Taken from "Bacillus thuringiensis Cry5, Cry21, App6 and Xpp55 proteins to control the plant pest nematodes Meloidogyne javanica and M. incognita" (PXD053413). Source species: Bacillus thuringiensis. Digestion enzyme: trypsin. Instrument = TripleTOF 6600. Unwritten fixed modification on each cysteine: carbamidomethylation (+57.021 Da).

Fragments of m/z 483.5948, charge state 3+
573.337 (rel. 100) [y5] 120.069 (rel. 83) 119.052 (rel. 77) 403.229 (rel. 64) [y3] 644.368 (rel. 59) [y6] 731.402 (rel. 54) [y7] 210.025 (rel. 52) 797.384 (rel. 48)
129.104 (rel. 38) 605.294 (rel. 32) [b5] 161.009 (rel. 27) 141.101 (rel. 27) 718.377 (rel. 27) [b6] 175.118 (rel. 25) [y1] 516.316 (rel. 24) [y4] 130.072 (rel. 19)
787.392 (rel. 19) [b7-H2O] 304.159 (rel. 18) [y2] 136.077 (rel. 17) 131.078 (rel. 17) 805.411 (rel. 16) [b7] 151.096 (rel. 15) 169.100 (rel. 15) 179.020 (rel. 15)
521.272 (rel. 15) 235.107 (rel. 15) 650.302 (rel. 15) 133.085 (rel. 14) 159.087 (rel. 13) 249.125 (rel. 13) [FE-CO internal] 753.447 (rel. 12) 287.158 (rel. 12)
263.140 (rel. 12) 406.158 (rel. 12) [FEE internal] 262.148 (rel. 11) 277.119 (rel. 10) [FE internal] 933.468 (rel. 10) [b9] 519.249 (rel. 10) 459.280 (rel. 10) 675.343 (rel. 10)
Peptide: AKFEELSAGLVER (prob. 50%) or AKFEEISAGLVER (prob. 50%)
Precursor neutral mass: 1447.763 Da